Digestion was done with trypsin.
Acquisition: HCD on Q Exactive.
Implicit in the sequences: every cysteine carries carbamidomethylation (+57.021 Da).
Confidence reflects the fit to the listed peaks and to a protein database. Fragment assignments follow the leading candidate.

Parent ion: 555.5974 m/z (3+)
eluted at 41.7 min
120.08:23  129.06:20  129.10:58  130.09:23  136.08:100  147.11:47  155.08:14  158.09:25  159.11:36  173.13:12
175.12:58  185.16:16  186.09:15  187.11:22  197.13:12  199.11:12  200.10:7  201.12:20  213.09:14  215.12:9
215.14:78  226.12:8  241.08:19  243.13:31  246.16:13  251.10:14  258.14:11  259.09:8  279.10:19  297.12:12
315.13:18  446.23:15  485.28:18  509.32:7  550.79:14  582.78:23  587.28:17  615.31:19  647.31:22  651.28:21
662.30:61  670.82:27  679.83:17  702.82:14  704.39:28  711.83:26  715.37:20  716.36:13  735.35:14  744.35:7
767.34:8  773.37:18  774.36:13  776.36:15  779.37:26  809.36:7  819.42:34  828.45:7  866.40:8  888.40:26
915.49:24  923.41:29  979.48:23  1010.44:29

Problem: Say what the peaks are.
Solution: 175.12 = y1, 246.16 = y2, 651.28 = y5, 779.37 = y6, 979.48 = y8, 582.78 = y10^2, 647.31 = y11^2, 711.83 = y12^2, 776.36 = y13^2, 243.13 = b2, 158.09 = y1-17, 587.28 = y5-64, 715.37 = y6-64, 828.45 = y7-64, 915.49 = y8-64, 550.79 = y10-64^2, 615.31 = y11-64^2, 679.83 = y12-64^2, 702.82 = y12-18^2, 744.35 = y13-64^2, 767.34 = y13-18^2, 215.14 = a2, 297.12 = EGQ-18 internal, 315.13 = EGQ internal

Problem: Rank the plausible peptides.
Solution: LEEEGQSLKEEM[Oxidation]AR (0.99)

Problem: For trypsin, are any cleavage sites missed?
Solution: 1 (after K9).

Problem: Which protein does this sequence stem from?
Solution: Glial fibrillary acidic protein (Gfap, P03995), residues 328 to 341.

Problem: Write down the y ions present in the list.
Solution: y1, y2, y5, y6, y8, y10, y11, y12 and y13.

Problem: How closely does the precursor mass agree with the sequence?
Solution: The expected m/z is 555.5980, making the error -1.2 ppm.